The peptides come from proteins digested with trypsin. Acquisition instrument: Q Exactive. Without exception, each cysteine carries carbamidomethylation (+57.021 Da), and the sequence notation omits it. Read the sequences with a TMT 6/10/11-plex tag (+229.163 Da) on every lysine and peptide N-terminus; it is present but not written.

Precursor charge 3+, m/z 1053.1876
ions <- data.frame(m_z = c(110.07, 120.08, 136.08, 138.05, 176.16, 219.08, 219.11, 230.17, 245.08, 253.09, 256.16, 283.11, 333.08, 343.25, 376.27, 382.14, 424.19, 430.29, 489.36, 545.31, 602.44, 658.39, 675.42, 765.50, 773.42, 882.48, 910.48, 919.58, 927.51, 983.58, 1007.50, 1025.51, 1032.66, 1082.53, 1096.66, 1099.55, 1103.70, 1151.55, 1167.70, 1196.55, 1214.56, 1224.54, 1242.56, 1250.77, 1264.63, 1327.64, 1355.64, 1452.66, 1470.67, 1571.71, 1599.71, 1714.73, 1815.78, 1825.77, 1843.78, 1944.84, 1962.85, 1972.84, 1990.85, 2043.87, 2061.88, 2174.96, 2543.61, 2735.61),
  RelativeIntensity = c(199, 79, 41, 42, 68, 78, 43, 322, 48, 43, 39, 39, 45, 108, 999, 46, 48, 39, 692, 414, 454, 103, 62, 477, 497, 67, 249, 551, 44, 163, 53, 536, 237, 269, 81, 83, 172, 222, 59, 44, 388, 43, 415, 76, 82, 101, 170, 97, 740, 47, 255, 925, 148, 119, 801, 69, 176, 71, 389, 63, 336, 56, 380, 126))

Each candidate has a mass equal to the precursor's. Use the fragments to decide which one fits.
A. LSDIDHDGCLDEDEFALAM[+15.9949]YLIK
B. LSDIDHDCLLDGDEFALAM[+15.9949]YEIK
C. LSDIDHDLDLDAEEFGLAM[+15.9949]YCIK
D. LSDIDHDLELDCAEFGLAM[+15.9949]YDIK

A, LSDIDHDGCLDEDEFALAM[+15.9949]YLIK.

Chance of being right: 0.99
Peak identities:
376.27	y1
1714.73	b13
1843.78	b14
1470.67	b11
489.36	y2
919.58	y6-CH4SO
1025.51	b7
773.42	b5
765.50	y4
602.44	y3
1242.56	b9
545.31	b3
1990.85	b15
1214.56	a9
2061.88	b16
230.17	tag ion
1082.53	b8
1599.71	b12
910.48	b6
1032.66	y7-CH4SO
110.07	imm(H)
1962.85	a15
1103.70	y8-CH4SO
1355.64	b10
983.58	y6
1815.78	a14
1825.77	b14-H2O
343.25	b1
658.39	b4
1327.64	a10
1452.66	b11-H2O
1096.66	y7
120.08	imm(F)
219.08	int AM[+15.9949]
1250.77	y9-CH4SO
1972.84	b15-H2O
882.48	a6
2043.87	b16-H2O
1167.70	y8
2174.96	b17
1007.50	b7-H2O
424.19	int M[+15.9949]YL
245.08	int DE
1571.71	a12
382.14	int AM[+15.9949]Y
333.08	int DGC
253.09	int DH
1224.54	b9-H2O
219.11	int FA
136.08	imm(Y)
256.16	int ALA
430.29	b2